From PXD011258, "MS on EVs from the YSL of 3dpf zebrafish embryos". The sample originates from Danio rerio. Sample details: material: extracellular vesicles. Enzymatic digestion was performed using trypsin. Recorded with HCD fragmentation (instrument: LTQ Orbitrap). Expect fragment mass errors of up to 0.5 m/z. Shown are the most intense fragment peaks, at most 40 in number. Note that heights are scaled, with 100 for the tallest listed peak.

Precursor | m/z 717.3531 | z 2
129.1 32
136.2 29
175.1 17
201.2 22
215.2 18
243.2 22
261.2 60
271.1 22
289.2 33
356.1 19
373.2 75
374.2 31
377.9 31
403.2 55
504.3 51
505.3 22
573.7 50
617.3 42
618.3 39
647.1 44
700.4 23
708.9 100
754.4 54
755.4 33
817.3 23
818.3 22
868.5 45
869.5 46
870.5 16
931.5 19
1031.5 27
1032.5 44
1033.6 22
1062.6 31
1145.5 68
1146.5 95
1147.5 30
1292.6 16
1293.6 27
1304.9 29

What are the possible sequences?
1) [Acetyl]-VFNYNHLMPTR: 0.90

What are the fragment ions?
373.2 y3, 1145.5 y9, 261.2 a2, 403.2 b3, 754.4 y6, 504.3 y4, 573.7 y9 2+, 868.5 y7, 647.1 y10 2+, 617.3 y5, 289.2 b2, 755.4 y6 13C, 377.9 y6 2+, 136.2 imm Y, 1031.5 y8, 817.3 b6, 505.3 y4 13C, 271.1 b2-H2O, 175.1 y1, 1292.6 y10

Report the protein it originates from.
Large ribosomal subunit protein eL27 (rpl27, Q7ZV82), residues 74 to 84.

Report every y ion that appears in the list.
y1, y3, y4, y5, y6, y7, y8, y9 and y10.